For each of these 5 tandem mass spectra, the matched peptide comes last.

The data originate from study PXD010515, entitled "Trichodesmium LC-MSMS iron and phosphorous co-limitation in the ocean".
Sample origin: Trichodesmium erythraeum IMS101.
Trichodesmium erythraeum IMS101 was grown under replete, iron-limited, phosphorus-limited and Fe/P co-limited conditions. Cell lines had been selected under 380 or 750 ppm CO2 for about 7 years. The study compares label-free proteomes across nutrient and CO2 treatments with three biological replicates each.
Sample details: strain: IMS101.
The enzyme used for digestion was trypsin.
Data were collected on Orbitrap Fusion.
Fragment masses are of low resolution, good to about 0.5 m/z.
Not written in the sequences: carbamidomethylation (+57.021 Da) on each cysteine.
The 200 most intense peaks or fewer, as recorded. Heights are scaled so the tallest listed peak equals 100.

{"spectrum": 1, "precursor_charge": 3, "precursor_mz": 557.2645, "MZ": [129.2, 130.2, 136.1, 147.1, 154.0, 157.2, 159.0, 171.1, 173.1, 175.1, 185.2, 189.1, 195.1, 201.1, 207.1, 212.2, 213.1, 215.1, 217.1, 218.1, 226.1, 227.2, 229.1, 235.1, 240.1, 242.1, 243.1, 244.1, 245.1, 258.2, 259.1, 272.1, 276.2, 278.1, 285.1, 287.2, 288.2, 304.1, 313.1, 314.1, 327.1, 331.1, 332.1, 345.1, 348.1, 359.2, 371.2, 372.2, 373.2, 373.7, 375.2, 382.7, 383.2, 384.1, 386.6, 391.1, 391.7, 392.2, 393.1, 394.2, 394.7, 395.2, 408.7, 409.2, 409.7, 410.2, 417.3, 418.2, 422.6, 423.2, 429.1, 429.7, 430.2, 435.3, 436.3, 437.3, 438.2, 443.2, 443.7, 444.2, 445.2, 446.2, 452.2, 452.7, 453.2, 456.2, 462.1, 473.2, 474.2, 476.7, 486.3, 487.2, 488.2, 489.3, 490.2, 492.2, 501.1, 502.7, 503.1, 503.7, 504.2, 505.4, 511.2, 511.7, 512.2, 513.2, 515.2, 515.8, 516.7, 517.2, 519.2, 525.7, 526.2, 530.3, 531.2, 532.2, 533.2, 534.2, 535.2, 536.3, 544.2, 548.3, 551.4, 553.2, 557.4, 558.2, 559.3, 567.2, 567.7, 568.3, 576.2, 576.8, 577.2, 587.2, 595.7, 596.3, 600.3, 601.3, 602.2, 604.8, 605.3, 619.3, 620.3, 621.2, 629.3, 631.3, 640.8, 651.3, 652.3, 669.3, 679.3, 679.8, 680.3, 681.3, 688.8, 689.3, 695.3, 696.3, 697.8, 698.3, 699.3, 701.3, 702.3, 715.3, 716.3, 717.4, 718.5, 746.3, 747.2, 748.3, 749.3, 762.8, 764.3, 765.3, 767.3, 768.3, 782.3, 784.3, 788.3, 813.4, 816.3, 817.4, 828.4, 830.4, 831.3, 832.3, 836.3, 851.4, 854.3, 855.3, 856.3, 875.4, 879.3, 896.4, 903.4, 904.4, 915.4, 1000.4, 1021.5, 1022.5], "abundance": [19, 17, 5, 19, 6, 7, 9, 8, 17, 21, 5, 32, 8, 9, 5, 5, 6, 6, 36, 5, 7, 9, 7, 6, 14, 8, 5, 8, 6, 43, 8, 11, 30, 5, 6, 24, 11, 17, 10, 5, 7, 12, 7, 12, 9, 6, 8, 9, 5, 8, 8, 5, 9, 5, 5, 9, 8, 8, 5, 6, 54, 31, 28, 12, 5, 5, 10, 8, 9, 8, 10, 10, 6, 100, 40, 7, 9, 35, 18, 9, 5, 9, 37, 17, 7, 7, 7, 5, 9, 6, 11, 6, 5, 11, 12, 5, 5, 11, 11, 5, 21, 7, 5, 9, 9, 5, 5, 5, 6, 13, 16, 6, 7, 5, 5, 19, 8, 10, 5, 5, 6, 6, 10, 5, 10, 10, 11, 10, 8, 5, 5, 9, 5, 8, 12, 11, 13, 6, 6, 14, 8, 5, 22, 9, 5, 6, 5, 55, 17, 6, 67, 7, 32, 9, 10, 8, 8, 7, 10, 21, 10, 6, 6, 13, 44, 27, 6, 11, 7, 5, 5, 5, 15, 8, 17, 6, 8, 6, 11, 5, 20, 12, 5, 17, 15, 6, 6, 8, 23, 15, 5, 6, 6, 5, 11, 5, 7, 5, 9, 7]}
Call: FRPMFHSFTGADEK
Est. probability: 99%
PTMs: none | Calculated monoisotopic mass: 1668.7719 Da | Precursor error: -0.1 ppm | Cleavages seen: 12 of 13 | Protein match: Glutathione reductase (Tery_4747, Q10VM1) | Observed mass: 1668.772 Da
Interpreted peaks:
- 147.1: y1
- 201.1: b3²⁺
- 276.2: y2
- 287.2: b2-NH3
- 304.1: b2
- 383.2: b3-H2O
- 391.1: y3
- 408.7: b6²⁺
- 443.2: b7-H2O²⁺
- 452.2: b7²⁺
- 462.1: y4
- 519.2: y5
- 532.2: b4
- 533.2: b4 isotope
- 604.8: b10²⁺
- 620.3: y6
- 621.2: y6 isotope
- 651.3: a5
- 679.3: b5
- 697.8: b12²⁺
- 767.3: y7
- 768.3: y7 isotope
- 816.3: b6
- 817.4: b6 isotope
- 854.3: y8
- 855.3: y8 isotope
- 903.4: b7
- 904.4: b7 isotope

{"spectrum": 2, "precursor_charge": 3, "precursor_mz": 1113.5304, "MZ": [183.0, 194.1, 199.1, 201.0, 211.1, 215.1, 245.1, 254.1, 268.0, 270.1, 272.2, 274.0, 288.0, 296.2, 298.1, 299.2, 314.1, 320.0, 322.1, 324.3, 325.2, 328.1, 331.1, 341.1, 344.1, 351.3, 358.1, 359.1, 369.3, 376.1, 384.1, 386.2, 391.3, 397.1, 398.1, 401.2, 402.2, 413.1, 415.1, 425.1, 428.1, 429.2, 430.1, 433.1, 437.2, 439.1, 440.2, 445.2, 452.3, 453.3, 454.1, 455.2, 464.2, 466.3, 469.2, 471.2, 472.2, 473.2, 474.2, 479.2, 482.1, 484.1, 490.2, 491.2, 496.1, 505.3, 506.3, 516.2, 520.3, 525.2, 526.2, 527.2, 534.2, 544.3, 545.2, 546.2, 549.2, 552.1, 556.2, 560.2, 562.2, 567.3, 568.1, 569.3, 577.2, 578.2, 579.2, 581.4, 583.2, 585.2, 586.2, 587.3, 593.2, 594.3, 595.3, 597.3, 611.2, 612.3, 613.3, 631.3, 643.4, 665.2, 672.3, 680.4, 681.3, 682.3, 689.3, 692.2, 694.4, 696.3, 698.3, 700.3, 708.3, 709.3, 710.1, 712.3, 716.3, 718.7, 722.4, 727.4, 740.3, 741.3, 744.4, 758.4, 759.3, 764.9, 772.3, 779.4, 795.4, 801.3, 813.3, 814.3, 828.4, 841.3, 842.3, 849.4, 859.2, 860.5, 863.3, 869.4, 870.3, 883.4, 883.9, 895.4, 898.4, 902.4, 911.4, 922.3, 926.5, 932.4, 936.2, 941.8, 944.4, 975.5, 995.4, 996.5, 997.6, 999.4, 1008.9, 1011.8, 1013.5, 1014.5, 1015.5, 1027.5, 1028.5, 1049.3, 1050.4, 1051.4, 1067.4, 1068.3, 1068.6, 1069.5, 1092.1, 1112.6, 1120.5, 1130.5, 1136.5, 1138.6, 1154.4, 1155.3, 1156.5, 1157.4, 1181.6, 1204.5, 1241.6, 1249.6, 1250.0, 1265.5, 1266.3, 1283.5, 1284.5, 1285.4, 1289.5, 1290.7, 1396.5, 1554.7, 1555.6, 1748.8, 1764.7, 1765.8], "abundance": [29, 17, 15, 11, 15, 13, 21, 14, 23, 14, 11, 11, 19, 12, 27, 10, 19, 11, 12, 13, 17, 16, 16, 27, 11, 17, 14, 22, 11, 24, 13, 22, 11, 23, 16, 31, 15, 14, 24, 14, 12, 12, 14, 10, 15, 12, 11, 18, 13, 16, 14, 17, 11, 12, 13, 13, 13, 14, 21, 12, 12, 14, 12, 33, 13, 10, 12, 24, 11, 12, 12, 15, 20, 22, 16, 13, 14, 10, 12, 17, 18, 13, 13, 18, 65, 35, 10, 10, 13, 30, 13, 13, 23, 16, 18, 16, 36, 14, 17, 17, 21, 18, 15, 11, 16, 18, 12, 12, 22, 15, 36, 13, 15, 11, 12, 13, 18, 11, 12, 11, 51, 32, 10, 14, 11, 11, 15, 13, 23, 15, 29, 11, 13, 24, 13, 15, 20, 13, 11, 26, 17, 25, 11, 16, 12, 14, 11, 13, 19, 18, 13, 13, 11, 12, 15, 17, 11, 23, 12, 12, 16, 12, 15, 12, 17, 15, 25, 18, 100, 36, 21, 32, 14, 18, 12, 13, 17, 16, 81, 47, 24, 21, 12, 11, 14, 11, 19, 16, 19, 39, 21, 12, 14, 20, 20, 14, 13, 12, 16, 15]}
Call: LSLSADEPISPTDTFPLGTLESPTEYSNNDK
Est. probability: 99%
PTMs: none | Calculated monoisotopic mass: 3337.5725 Da | Precursor error: -0.9 ppm | Cleavages seen: 17 of 30 | Protein match: Peptidase-like (Tery_1892, Q114C6) | Observed mass: 3337.569 Da
Interpreted peaks:
- 201.0: b2
- 245.1: y2-NH3
- 296.2: b3-H2O
- 314.1: b3
- 358.1: y3-H2O
- 376.1: y3
- 401.2: b4
- 472.2: b5 or y4-H2O
- 490.2: y4
- 560.2: y5-NH3
- 577.2: y5
- 698.3: b7-H2O
- 716.3: b7
- 740.3: y6
- 741.3: y6 isotope
- 795.4: b8-H2O
- 813.3: b8
- 814.3: b8 isotope
- 869.4: y7
- 870.3: y7 isotope
- 926.5: b9
- 995.4: b10-H2O
- 1013.5: b10
- 1014.5: b10 isotope
- 1028.5: b20²⁺
- 1050.4: y9-NH3
- 1051.4: y9-NH3 isotope
- 1067.4: y9
- 1068.3: y9 isotope
- 1136.5: b22²⁺ or y10-H2O
- 1154.4: y10
- 1155.3: y10 isotope
- 1265.5: y11-H2O
- 1283.5: y11
- 1284.5: y11 isotope
- 1554.7: y14
- 1555.6: y14 isotope
- 1764.7: y16
- 1765.8: y16 isotope

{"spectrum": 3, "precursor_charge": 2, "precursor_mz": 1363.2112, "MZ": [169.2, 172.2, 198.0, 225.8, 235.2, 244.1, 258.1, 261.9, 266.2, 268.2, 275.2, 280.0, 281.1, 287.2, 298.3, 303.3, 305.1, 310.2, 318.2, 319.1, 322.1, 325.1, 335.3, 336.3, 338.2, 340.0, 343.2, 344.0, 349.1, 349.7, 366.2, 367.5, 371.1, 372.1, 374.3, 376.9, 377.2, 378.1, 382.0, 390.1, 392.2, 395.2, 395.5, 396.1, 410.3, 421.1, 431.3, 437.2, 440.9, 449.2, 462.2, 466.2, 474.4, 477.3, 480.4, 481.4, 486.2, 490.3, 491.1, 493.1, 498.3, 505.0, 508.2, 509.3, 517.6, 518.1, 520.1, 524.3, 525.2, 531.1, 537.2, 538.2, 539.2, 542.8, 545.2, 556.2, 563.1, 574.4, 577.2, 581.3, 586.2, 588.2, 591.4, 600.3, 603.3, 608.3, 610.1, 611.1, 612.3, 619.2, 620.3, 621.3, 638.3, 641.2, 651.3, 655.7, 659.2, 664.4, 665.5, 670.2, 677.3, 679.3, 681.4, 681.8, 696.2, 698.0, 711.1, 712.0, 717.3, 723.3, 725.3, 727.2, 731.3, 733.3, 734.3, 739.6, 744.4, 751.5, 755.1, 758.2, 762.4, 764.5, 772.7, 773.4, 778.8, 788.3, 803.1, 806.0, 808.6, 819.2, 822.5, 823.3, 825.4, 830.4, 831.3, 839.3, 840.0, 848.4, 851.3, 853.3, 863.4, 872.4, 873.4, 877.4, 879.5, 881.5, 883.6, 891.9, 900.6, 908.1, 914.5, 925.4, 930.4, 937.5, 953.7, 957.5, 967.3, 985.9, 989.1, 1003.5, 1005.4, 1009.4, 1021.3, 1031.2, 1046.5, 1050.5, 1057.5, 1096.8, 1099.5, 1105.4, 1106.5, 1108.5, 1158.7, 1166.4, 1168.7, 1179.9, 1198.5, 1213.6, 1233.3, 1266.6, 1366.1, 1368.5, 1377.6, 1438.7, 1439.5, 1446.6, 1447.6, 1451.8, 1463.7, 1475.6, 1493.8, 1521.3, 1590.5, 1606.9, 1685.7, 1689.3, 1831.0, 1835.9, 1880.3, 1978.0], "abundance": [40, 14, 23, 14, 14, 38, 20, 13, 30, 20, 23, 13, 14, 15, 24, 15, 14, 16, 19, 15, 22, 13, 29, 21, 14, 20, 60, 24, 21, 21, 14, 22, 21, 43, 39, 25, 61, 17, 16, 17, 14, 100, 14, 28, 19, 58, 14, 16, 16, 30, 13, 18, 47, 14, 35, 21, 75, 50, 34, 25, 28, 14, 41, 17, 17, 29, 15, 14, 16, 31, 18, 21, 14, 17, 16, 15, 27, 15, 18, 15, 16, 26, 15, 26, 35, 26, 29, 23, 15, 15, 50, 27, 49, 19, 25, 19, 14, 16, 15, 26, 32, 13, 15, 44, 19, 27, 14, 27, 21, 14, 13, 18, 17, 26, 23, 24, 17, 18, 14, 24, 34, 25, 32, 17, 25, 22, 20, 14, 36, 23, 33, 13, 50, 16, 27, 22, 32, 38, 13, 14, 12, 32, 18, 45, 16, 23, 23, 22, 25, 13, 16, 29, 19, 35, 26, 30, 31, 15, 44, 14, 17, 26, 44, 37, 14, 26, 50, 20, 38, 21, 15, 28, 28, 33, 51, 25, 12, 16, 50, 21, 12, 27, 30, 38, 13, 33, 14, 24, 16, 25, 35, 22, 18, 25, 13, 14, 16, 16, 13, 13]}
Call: QDPPVTIPYLYATYLLDYINPQK
Est. probability: 90%
PTMs: none | Calculated monoisotopic mass: 2724.4051 Da | Precursor error: +1.0 ppm | Cleavages seen: 12 of 22 | Protein match: Glutathione synthetase (gshB, Q10X16) | Observed mass: 2724.408 Da
Interpreted peaks:
- 244.1: b2
- 258.1: y2-NH3
- 275.2: y2
- 372.1: y3
- 421.1: b4-NH3
- 486.2: y4
- 520.1: b5-NH3
- 537.2: b5
- 620.3: b6-H2O
- 638.3: b6
- 723.3: a7
- 733.3: b7-H2O
- 751.5: b7
- 762.4: y6
- 830.4: b8-H2O
- 848.4: b8
- 877.4: y7
- 1266.6: y10
- 1438.7: y12

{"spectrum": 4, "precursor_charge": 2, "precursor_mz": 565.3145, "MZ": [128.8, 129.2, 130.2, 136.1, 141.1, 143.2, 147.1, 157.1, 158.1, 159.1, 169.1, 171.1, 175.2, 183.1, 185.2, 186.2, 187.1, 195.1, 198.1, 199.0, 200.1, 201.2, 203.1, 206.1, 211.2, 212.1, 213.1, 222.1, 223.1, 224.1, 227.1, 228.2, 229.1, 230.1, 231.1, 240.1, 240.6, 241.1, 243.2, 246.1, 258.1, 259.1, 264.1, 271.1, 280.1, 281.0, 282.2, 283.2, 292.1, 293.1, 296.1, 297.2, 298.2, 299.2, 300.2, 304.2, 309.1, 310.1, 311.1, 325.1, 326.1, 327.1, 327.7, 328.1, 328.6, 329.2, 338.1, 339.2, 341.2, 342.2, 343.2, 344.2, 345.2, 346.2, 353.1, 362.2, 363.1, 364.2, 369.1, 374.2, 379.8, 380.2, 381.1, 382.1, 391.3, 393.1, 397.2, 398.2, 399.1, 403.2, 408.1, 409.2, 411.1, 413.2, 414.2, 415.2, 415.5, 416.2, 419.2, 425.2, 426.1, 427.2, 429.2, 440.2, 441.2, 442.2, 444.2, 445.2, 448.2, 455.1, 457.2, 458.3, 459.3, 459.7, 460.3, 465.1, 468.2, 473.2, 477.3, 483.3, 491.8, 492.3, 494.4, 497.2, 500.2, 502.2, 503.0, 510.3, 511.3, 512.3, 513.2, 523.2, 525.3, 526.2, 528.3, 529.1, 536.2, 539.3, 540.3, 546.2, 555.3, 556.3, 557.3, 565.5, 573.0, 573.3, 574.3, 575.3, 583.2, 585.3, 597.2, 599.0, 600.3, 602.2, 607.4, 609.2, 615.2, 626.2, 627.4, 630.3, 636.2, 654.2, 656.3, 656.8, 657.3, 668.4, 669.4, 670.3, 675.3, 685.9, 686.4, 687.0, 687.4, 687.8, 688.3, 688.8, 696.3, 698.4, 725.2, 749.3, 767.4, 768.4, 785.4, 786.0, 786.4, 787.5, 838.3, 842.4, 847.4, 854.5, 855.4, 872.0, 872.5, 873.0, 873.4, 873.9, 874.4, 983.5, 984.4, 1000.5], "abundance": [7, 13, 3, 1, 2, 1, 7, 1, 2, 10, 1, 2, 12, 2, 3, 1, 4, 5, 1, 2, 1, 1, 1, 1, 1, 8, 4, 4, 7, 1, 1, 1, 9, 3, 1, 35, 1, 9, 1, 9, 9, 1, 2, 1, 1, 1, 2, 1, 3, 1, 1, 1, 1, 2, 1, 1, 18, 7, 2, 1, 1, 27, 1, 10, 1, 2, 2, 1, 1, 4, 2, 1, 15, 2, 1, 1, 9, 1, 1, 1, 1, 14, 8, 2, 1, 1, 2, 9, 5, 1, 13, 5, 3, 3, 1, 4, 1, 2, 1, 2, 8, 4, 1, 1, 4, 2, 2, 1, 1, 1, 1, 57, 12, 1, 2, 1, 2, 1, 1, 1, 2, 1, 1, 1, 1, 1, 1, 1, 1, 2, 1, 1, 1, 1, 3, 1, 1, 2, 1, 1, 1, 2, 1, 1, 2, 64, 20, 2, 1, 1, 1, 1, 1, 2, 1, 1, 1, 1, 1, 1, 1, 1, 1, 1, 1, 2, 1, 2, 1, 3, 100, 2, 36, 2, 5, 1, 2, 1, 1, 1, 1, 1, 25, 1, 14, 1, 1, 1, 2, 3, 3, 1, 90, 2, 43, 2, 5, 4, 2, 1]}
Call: EQSVLDLVAR
Est. probability: 99%
PTMs: none | Calculated monoisotopic mass: 1128.6139 Da | Precursor error: +0.5 ppm | Cleavages seen: 7 of 9 | Protein match: Two component transcriptional regulator, LuxR family (Tery_4491, Q10W97) | Observed mass: 1128.614 Da
Interpreted peaks:
- 175.2: y1
- 229.1: y2-NH3
- 240.1: b2-H2O
- 246.1: y2
- 258.1: b2
- 327.1: b3-H2O
- 345.2: y3 or b3
- 426.1: b4-H2O
- 458.3: y4
- 459.3: y4 isotope
- 539.3: b5-H2O
- 573.3: y5
- 574.3: y5 isotope
- 686.4: y6
- 785.4: y7
- 854.5: y8-H2O
- 872.5: y8
- 983.5: y9-NH3
- 984.4: y9-NH3 isotope

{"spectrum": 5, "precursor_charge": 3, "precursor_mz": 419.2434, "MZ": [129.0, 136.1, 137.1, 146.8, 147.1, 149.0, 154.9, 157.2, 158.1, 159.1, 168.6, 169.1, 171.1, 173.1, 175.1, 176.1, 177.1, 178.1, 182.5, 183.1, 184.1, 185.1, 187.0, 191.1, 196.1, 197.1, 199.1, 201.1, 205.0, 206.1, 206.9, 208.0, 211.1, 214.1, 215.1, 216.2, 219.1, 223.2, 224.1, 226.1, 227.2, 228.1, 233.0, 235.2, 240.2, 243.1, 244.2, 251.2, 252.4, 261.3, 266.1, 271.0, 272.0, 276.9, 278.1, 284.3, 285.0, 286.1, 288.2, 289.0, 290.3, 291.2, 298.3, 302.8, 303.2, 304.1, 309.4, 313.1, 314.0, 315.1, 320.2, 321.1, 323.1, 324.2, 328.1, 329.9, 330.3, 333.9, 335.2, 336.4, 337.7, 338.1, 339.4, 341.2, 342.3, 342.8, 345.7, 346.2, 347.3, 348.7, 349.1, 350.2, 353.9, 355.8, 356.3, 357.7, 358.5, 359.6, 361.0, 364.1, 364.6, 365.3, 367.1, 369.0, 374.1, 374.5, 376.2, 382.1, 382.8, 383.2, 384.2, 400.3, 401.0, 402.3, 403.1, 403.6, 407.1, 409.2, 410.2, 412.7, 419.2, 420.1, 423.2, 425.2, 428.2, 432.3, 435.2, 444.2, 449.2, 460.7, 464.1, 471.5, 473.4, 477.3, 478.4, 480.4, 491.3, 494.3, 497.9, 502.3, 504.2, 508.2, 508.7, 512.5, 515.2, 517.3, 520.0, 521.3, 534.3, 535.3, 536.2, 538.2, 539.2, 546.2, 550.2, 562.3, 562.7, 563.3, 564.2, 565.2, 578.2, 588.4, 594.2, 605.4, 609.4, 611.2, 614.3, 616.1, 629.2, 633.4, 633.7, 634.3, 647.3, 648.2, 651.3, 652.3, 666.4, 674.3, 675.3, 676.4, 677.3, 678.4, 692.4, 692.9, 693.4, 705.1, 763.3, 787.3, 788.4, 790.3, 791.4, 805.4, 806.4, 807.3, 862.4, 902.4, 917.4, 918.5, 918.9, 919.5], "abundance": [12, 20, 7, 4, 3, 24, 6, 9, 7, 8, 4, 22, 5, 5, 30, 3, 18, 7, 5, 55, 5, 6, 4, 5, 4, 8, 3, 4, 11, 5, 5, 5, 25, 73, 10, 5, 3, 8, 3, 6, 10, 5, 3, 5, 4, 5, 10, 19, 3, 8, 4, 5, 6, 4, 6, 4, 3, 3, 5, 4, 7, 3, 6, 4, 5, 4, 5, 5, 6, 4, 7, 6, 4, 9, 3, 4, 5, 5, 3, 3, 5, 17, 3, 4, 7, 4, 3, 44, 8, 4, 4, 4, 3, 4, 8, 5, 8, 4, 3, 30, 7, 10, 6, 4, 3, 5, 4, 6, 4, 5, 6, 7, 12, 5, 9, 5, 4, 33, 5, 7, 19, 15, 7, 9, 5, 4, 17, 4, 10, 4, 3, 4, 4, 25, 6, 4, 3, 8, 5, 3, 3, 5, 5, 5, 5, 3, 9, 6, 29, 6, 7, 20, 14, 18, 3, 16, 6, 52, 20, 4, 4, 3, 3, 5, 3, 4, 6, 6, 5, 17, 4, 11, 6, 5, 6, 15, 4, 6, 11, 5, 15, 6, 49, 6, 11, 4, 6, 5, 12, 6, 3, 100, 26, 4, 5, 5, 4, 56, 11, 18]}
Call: HILLQLEAYR
Est. probability: 99%
PTMs: none | Calculated monoisotopic mass: 1254.7085 Da | Precursor error: -0.1 ppm | Cleavages seen: 8 of 9 | Protein match: Uncharacterized protein (Tery_3250, Q10ZG0) | Observed mass: 1254.708 Da
Interpreted peaks:
- 136.1: immonium Y
- 175.1: y1
- 183.1: b3²⁺
- 205.0: y3²⁺
- 223.2: a2
- 251.2: b2
- 338.1: y2
- 346.2: b3-H2O
- 364.1: b3
- 409.2: y3
- 410.2: y3 isotope
- 477.3: b4
- 478.4: b4 isotope
- 538.2: y4
- 605.4: b5
- 918.5: b8